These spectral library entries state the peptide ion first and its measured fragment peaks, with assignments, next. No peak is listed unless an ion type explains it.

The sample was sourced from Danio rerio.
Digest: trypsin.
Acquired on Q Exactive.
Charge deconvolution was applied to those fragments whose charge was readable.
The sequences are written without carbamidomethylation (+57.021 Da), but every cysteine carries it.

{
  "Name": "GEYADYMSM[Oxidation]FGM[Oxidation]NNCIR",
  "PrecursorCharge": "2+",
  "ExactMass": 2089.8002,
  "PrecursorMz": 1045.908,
  "peaks": [[136.076, 999, "imm(Y)"], [175.119, 294, "y1"], [187.071, 168, "b2"], [288.203, 74, "y2"], [350.134, 816, "b3"], [421.170, 67, "b4"], [448.233, 122, "y3"], [518.186, 109, "b5-H2O"], [536.195, 187, "b5"], [562.273, 111, "y4"], [676.322, 146, "y5"], [699.257, 104, "b6"], [759.353, 68, "y6-CH4SO"], [816.376, 369, "y7-CH4SO"], [880.373, 498, "y7"], [963.446, 395, "y8-CH4SO"], [1027.445, 478, "y8"], [1110.472, 144, "y9-CH4SO"], [1174.471, 103, "y9"], [1197.518, 460, "y10-CH4SO"], [1261.515, 391, "y10"], [1392.530, 208, "y11"], [1491.609, 86, "y12-CH4SO"], [1555.590, 52, "y12"], [1606.630, 126, "y13-CH4SO"]]
}
Assignment confidence: confident

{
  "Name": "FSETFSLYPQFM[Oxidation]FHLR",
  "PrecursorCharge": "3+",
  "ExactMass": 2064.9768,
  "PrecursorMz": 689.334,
  "peaks": [[101.071, 55, "imm(Q)"], [102.055, 100, "imm(E)"], [110.072, 100, "imm(H)"], [120.081, 946, "imm(F)"], [136.076, 452, "imm(Y)"], [173.129, 83, "internal SL-CO"], [175.119, 105, "y1"], [201.124, 108, "internal SL"], [207.113, 174, "a2"], [217.098, 132, "b2-H2O"], [221.129, 65, "internal TF-CO"], [226.119, 119, "internal PQ"], [235.107, 122, "b2"], [249.123, 56, "internal TF"], [276.134, 66, "internal QF"], [288.203, 44, "y2"], [336.156, 52, "a3"], [346.140, 68, "b3-H2O"], [425.262, 41, "y3"], [447.185, 73, "b4-H2O"], [465.202, 36, "b4"], [572.327, 39, "y4"], [655.366, 35, "y5-CH4SO"], [802.437, 44, "y6-CH4SO"], [866.434, 104, "y6"], [994.482, 53, "y7"], [1027.547, 482, "y8-CH4SO"], [1091.543, 999, "y8"], [1190.608, 86, "y9-CH4SO"], [1254.606, 168, "y9"]]
}
Assignment confidence: confident

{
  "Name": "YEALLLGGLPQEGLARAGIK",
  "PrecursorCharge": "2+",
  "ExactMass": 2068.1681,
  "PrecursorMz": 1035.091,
  "peaks": [[102.055, 27, "imm(E)"], [129.102, 49, "y1-H2O"], [130.086, 37, "y1-NH3"], [136.076, 177, "imm(Y)"], [147.112, 62, "y1"], [185.128, 47, "internal AL"], [199.180, 28, "internal LL-CO"], [227.175, 28, "internal LL"], [228.135, 28, "internal LGG"], [260.197, 28, "y2"], [265.117, 60, "a2"], [293.113, 193, "b2"], [298.213, 69, "internal ALL"], [314.170, 59, "internal EAL"], [317.219, 25, "y3"], [341.217, 22, "internal LLGG"], [364.150, 468, "b3"], [388.253, 21, "y4"], [427.257, 52, "internal EALL"], [449.239, 91, "a4"], [477.233, 194, "b4"], [562.324, 68, "a5"], [590.315, 156, "b5"], [615.391, 20, "y6"], [683.891, 25, "y14(2+)"], [785.494, 105, "y8"], [817.445, 93, "b8"], [914.542, 21, "y9"], [1026.071, 26, "prec-H2O(2+)"], [1122.628, 24, "y11-NH3"], [1139.652, 999, "y11"], [1252.721, 66, "y12"], [1309.756, 181, "y13"], [1366.778, 672, "y14"], [1479.860, 393, "y15"], [1592.943, 120, "y16"], [1777.054, 45, "y18"], [2069.179, 677, "prec"]]
}
Assignment confidence: confident

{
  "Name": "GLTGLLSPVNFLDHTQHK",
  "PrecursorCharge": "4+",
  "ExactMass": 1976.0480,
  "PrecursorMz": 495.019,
  "peaks": [[110.072, 235, "imm(H)"], [120.081, 289, "imm(F)"], [129.102, 124, "y1-H2O"], [130.086, 123, "y1-NH3"], [143.118, 999, "a2"], [147.113, 154, "y1"], [159.077, 120, "internal TG"], [169.134, 304, "internal PV-CO"], [171.113, 247, "b2"], [173.129, 44, "internal LS-CO"], [185.092, 48, "internal SP"], [197.129, 151, "internal PV"], [201.124, 80, "internal LS"], [214.119, 43, "internal VN"], [234.123, 153, "internal NF-CO"], [254.150, 75, "b3-H2O"], [262.119, 82, "internal NF"], [272.160, 208, "b3"], [284.171, 132, "y2"], [311.171, 161, "b4-H2O"], [329.182, 72, "b4"], [385.246, 40, "internal LTGL"], [414.270, 65, "a5"], [424.254, 50, "b5-H2O"], [442.265, 81, "b5"], [537.338, 88, "b6-H2O"], [561.278, 50, "y9-H2O(2+)"], [624.367, 97, "b7-H2O"], [632.325, 50, "y5-H2O"], [650.335, 142, "y5"], [765.369, 199, "y6"], [878.441, 169, "y7"], [1025.514, 40, "y8"], [1122.536, 153, "y9-NH3"], [1139.556, 476, "y9"], [1238.624, 136, "y10"], [1317.666, 148, "y11-H2O"], [1335.679, 738, "y11"], [1422.708, 215, "y12"]]
}
Assignment confidence: confident